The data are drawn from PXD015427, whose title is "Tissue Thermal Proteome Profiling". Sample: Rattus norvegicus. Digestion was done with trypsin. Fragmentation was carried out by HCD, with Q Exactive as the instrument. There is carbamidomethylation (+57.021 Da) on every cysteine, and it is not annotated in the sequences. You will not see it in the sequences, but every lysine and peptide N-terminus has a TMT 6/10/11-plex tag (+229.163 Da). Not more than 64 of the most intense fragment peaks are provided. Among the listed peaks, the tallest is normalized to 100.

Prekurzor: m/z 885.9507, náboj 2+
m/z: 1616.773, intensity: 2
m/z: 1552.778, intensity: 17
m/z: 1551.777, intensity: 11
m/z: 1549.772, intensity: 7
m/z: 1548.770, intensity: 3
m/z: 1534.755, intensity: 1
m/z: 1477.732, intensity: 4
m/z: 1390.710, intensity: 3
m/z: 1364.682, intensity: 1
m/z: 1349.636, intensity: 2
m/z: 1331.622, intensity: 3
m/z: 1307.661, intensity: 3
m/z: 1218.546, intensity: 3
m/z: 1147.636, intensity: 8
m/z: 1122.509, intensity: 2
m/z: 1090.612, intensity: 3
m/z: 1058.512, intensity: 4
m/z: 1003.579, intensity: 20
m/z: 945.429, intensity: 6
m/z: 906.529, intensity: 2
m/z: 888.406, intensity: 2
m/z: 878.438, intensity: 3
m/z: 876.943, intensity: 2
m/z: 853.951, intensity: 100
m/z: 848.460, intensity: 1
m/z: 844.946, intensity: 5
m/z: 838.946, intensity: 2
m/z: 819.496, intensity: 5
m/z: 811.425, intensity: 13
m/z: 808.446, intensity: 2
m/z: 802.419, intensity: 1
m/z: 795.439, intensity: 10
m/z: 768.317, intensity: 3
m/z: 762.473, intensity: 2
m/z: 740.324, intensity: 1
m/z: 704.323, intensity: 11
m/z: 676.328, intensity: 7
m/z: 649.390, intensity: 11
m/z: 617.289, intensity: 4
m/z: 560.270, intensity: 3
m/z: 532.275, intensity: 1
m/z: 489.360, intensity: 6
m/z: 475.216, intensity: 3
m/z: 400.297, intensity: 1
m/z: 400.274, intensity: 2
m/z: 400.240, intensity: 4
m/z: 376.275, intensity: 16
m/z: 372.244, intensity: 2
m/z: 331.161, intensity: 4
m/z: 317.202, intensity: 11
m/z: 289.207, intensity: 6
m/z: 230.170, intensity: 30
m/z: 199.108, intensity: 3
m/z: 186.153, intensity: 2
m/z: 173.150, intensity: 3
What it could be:
#1 SM(+15.99)CGSPSGICLK - very strong, 99%
Mods: oxidation on M2; Cleavages seen: 11 of 11; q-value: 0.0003; Protein's organism: Rattus norvegicus; Observed mass: 1769.887 Da; Order not fixed by the main ion series: none
Peak annotations:
* 230.17 = whole tag
* 289.21 = a1
* 317.20 = b1
* 376.28 = y1
* 400.24 = b2-CH4SO
* 489.36 = y2
* 560.27 = b3-CH4SO
* 617.29 = b4-CH4SO
* 649.39 = y3
* 704.32 = b5-CH4SO
* 740.32 = a5
* 762.47 = y4
* 768.32 = b5
* 819.50 = y5
* 853.95 = precursor-CH4SO++
* 876.94 = precursor-H2O++
* 888.41 = b7-CH4SO
* 906.53 = y6
* 945.43 = b8-CH4SO
* 1003.58 = y7
* 1058.51 = b9-CH4SO
* 1090.61 = y8
* 1122.51 = b9
* 1147.64 = y9
* 1218.55 = b10-CH4SO
* 1307.66 = y10
* 1331.62 = b11-CH4SO